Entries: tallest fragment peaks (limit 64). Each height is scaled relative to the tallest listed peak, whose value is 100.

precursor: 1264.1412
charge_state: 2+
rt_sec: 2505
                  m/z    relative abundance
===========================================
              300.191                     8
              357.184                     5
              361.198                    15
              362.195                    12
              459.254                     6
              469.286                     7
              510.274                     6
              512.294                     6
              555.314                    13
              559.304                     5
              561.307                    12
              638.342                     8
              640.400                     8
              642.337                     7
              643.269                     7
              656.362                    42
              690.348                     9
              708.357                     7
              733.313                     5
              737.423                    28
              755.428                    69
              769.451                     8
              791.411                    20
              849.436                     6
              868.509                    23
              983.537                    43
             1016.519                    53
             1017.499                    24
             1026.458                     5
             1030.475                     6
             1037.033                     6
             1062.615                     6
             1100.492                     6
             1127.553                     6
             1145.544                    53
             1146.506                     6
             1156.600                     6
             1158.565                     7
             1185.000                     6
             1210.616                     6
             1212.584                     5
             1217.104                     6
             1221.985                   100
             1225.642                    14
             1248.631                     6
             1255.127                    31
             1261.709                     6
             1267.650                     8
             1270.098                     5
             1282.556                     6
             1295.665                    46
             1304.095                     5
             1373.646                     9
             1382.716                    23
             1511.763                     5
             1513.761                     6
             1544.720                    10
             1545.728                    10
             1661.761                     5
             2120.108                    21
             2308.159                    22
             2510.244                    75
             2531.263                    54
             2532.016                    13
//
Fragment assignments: none made
Putative peptide: none found
Observed mass: 2526.268 Da

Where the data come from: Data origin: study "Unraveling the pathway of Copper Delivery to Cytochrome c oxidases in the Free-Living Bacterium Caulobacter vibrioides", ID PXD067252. Source organism: Caulobacter vibrioides NA1000. The sample: strain: NA1000; material: whole cells. Proteins were subjected to digestion with trypsin. Recorded on timsTOF Pro.